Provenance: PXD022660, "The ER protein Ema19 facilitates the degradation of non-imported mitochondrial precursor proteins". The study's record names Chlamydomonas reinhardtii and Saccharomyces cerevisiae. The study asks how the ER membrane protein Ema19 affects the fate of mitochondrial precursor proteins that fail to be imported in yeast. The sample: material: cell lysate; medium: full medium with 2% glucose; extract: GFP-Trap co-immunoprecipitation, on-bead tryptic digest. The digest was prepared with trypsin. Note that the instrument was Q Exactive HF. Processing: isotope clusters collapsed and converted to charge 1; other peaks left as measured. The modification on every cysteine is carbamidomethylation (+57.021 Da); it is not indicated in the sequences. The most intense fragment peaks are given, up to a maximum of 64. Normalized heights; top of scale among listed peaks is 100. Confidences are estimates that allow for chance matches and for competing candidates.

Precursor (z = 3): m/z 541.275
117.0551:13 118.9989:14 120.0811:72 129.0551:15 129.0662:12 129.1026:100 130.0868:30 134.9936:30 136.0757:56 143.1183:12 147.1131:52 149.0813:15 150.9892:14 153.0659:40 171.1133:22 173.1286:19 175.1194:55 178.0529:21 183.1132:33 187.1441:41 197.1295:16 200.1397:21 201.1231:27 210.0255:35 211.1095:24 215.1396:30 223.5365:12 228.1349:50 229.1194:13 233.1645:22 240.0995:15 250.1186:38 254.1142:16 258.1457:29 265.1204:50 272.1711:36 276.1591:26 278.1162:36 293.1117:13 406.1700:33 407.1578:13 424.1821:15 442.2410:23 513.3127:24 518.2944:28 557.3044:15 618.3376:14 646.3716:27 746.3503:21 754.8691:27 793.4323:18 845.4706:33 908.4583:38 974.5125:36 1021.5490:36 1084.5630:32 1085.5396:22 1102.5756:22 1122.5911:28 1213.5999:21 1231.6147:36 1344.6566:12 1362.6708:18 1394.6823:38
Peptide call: INYEQEAQKLEEK [99%]
Chemical formula: C70H112N18O26; Theoretical neutral mass: 1620.7995 Da; Intensity explained: 40%; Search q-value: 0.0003; Species: Saccharomyces cerevisiae
Assigned peaks: 147.1131 -> y1, 276.1591 -> y2, 646.3716 -> y5, 845.4706 -> y7, 974.5125 -> y8, 1102.5756 -> y9, 1231.6147 -> y10, 1394.6823 -> y11, 754.8691 -> y12^2, 228.1349 -> b2, 129.1026 -> y1-H2O, 130.0868 -> y1-NH3, 258.1457 -> y2-H2O, 1084.5630 -> y9-H2O, 1085.5396 -> y9-NH3, 1213.5999 -> y10-H2O, 746.3503 -> y12-NH3^2, 211.1095 -> b2-NH3, 200.1397 -> a2, 407.1578 -> int NYE, 136.0757 -> Imm-Y